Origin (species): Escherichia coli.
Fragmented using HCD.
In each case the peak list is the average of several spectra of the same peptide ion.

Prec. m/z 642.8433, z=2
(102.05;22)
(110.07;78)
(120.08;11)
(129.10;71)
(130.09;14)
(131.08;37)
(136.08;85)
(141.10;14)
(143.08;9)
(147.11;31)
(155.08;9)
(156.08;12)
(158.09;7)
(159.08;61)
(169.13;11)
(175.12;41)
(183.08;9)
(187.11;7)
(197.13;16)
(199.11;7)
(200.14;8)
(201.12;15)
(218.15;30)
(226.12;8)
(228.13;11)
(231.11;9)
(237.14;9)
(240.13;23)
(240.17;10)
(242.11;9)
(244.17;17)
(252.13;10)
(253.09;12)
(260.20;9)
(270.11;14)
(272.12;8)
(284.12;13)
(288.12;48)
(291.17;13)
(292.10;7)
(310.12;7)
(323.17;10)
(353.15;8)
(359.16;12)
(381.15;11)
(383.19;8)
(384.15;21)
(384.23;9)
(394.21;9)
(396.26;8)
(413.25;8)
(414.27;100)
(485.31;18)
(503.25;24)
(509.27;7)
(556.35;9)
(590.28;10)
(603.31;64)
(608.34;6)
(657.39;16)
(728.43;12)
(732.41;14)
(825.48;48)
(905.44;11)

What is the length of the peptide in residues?
It contains 14 residues.

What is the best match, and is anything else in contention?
{"SAEATPATAAPVAK": "99%"}

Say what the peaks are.
y4 414.27
y1-18 129.10
b2 159.08
b3 288.12
y9 825.48
a2 131.08
y1 147.11
y2 218.15
internal AAP 240.13
immonium E 102.05
y5 485.31
y7 657.39
y2-17 201.12
y1-17 130.09
b3-18 270.11
b4 359.16
y8 728.43
y6 556.35
internal AEA 272.12
y4-18 396.26
y2-18 200.14
y9^2 413.25
internal PATAAP 509.27

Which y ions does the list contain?
y1, y2, y4, y5, y6, y7, y8 and y9.

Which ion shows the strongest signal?
The m/z 414.27 peak is y4, meaning the last 4 residues (PVAK), charge 1+.